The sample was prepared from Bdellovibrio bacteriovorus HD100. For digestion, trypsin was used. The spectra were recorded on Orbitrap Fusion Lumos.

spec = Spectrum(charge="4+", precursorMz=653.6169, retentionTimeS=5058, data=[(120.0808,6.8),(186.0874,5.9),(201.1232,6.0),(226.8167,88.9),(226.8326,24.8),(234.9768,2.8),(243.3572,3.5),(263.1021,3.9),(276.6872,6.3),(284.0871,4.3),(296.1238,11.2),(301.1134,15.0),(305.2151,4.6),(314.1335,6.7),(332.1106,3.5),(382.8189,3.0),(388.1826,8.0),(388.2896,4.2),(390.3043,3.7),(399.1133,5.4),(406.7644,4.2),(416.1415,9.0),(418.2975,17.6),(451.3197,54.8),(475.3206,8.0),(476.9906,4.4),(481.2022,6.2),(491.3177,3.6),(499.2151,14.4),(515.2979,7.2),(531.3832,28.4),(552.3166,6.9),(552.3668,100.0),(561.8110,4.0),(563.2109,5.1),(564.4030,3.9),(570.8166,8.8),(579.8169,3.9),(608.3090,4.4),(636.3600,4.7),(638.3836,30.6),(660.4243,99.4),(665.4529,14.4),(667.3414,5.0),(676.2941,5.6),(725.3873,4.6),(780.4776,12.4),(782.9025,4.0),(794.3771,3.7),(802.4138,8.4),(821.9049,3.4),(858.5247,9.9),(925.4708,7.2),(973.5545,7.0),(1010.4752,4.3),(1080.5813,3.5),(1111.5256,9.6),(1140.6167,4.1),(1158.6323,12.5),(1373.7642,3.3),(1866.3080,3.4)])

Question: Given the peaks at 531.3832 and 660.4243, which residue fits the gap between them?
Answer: The interval measures 129.0411 and matches glutamate (E), residue mass 129.0426.

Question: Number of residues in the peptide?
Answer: It has 18 residues.

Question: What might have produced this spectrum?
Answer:
- [TMTpro]-LIEPTDGQIIFDGQDITK[TMTpro] (confidence 0.99)

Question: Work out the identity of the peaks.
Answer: 120.0808: immonium F, 186.0874: int(GQ), 263.1021: int(FD), 276.6872: y2(2+), 296.1238: int(PTD-18), 301.1134: int(DGQ), 305.2151: intact tag, 314.1335: int(PTD), 390.3043: a1, 416.1415: int(DGQD), 418.2975: b1, 451.3197: y1, 499.2151: int(PTDGQ), 531.3832: b2, 552.3668: y2, 660.4243: b3, 665.4529: y3, 780.4776: y4, 858.5247: b5, 973.5545: b6, 1080.5813: y7, 1140.6167: b8-18, 1158.6323: b8

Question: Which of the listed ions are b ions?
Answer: b1, b2, b3, b5, b6 and b8.

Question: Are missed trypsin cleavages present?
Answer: No missed sites.

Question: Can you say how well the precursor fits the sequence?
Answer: Error -0.6 ppm vs. calculated m/z 653.6173.

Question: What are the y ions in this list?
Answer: y1, y2, y3, y4 and y7.